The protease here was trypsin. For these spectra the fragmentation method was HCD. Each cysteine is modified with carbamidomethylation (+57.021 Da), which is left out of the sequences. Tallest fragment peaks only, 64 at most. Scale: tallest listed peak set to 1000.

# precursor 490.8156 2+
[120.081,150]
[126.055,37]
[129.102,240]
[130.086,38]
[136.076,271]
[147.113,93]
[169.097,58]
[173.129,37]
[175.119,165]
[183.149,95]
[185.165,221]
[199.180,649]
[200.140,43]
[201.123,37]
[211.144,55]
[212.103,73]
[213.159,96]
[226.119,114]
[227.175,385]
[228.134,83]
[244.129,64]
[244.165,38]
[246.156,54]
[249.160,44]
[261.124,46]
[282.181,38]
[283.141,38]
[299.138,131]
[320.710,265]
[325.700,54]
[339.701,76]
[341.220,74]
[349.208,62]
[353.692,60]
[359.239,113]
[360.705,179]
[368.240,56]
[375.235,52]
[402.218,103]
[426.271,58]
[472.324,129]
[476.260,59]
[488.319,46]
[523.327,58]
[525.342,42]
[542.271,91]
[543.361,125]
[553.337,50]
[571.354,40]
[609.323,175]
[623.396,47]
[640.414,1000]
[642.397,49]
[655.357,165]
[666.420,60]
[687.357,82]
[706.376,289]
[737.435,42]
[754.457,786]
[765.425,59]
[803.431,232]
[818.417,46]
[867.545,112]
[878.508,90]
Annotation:
- y1, 175.119
- y2, 246.156
- y3, 359.239
- y4, 472.324
- y5, 543.361
- y6, 640.414
- y6(2+), 320.710
- y7, 754.457
- y8, 867.545
- b2, 227.175
- b3, 341.220
- y7-NH3, 737.435
- a2, 199.180
- internal PA, 169.097
- internal LN-CO, 200.140
- internal NP, 212.103
- internal LN, 228.134
- internal PAI, 282.181
- internal NPA, 283.141
Proposed sequence: ILNPAIIAR (prob. 99%)
Modified residues: none
Elemental formula: C45H81N13O11
Theoretical neutral mass: 979.6179 Da
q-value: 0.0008
Neutral mass: 979.617 Da